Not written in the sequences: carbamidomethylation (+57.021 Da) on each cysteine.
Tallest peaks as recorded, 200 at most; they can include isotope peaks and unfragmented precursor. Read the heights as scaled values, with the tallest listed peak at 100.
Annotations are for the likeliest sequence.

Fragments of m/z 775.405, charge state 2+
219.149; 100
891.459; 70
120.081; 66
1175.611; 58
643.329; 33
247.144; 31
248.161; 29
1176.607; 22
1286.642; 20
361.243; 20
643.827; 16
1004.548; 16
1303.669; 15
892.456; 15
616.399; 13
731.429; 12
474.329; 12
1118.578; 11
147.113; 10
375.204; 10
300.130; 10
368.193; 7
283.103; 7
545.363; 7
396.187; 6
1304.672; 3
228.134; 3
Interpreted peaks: immonium F at 120.081, y1 at 147.113, a2 at 219.149, VQ internal at 228.134, b2 at 247.144, y2 at 248.161, QGN internal at 300.130, y3 at 361.243, b3 at 375.204, y4 at 474.329, y5 at 545.363, y6 at 616.399, y12-18(2+) at 643.329, y12-18(2+) M+1 at 643.827, y7 at 731.429, y8 at 891.459, y8 M+1 at 892.456, y9 at 1004.548, y10 at 1118.578, y11 at 1175.611, y11 M+1 at 1176.607, y12-17 at 1286.642, y12 at 1303.669, y12 M+1 at 1304.672
Top candidate: FVQGNICDAALLTK
Match confidence: 0.99
Elemental formula: C68H112N18O21S
Monoisotopic mass: 1548.7970 Da
Share of listed intensity explained: 97%
Backbone bonds with an ion: 12 of 13
Protein's organism: Pseudomonas putida
Order not shown by the fragments: F1-V2

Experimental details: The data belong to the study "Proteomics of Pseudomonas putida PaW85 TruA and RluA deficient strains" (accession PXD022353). The origin of the sample is Pseudomonas putida KT2440. Cells grown in M9 glucose + casamino acids to mid-log (OD580 ~1.0); whole-cell proteome trypsin digested; label-free LC-MS/MS on Agilent 1200 nanoLC with LTQ Orbitrap XL; MaxQuant/Perseus quantification. Digestion enzyme: trypsin. Acquisition was done on LTQ Orbitrap XL.